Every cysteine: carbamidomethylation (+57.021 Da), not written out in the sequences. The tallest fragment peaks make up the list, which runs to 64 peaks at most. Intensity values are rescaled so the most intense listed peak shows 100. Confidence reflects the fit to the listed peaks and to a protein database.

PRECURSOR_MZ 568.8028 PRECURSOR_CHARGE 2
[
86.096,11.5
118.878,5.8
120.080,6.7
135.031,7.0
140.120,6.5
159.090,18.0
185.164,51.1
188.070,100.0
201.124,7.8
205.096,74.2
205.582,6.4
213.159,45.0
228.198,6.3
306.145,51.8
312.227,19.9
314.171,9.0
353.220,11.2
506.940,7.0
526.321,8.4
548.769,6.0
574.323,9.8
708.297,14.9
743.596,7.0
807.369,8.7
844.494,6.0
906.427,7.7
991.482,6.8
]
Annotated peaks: 205.10 is y_1; 306.15 is y_2; 213.16 is b_2; 312.23 is b_3; 526.32 is b_5; 708.30 is y_6-H2O; 807.37 is y_7-H2O; 906.43 is y_8-H2O; 185.16 is a_2; 314.17 is int. VVD; 86.10 is L/I immonium; 120.08 is F immonium; 159.09 is W immonium
First choice: LVVVDFSATW [99%]
Modified residues: none | Elemental formula: C55H81N11O15 | Theoretical neutral mass: 1135.5914 Da | Precursor mass error: -0.3 ppm | Backbone bonds with an ion: 5 of 9 | Protein: Thioredoxin (TXN, P10599) | Protein positions: 22-31 | Order not fixed by the main ion series: L1-V2, V4-D5, F6-A8

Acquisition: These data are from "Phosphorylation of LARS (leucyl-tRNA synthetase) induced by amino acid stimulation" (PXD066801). This sample is of Homo sapiens origin. Proteins were proteolysed with trypsin. Which instrument? Orbitrap Eclipse.